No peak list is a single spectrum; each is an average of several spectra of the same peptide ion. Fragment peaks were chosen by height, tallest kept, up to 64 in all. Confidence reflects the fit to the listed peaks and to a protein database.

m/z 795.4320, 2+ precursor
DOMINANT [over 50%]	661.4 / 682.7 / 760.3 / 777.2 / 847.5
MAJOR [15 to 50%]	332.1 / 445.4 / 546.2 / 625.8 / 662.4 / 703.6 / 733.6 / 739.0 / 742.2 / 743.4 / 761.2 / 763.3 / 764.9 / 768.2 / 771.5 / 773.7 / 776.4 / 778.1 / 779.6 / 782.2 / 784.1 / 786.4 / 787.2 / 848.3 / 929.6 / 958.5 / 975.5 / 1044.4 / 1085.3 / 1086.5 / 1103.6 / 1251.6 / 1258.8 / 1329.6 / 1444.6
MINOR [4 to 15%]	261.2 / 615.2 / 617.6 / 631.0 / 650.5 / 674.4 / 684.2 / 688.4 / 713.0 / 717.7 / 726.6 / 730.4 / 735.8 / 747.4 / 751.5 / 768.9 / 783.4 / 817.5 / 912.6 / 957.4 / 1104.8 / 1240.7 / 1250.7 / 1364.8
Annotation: 261.2: y2 +NK | 332.1: y3 +A | 445.4: y4 +L | 546.2: y5 +T | 661.4: y6 +D | 760.3: y7 +V | 847.5: y8 +S | 975.5: y9 +Q | 1103.6: y10 +Q | 1250.7: y11 +M[Oxidation] | 625.8: y11++ | 682.7: y12++ +L | 739.0: y13++ +L | 615.2: b5 | 929.6: b8 +QSV | 1044.4: b9 +D | 1258.8: b11 +TL | 1329.6: b12 +A | 957.4: y9-H2O | 958.5: y9-NH3 | 1086.5: y10-NH3 | 912.6: b8-NH3 | 1240.7: b11-H2O | 786.4: parent-H2O++ | 662.4: y6 13C | 761.2: y7 13C
Call: LLLM[Oxidation]QQSVDTLANK (very strong, 99%)
Molecular formula: C68H120N18O23S | Theoretical neutral mass: 1588.8494 Da | Matched intensity: 51% | Organism: Schizosaccharomyces pombe | Order not shown by the fragments: N13-K14

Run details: Biological source: Schizosaccharomyces pombe. The spectra were recorded with CID fragmentation. Expect fragment mass errors of up to 0.5 m/z.